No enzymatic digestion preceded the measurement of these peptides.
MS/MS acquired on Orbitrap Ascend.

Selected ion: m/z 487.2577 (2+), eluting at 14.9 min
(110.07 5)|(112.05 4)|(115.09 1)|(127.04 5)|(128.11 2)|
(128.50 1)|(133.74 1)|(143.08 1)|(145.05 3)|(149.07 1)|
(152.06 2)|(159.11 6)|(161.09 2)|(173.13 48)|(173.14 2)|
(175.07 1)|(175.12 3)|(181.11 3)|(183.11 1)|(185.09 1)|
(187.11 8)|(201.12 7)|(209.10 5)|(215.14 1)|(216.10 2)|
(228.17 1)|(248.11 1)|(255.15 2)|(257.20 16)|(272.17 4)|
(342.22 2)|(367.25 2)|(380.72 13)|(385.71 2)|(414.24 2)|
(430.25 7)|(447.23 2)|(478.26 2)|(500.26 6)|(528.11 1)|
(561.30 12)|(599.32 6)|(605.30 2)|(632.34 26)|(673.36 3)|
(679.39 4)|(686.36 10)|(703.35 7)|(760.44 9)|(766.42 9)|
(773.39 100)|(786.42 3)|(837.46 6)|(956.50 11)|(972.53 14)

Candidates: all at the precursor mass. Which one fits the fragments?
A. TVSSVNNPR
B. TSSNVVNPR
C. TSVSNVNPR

(A)

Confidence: 99%
Peak identities: 773.39 y7; 173.13 a2; 686.36 y6; 187.11 internal VS; 201.12 b2; 599.32 y5; 159.11 internal VS-CO; 500.26 y4; 272.17 y2; 175.12 y1; 255.15 y2-NH3; 478.26 prec-H2O^2+; 183.11 b2-H2O; 175.07 internal SS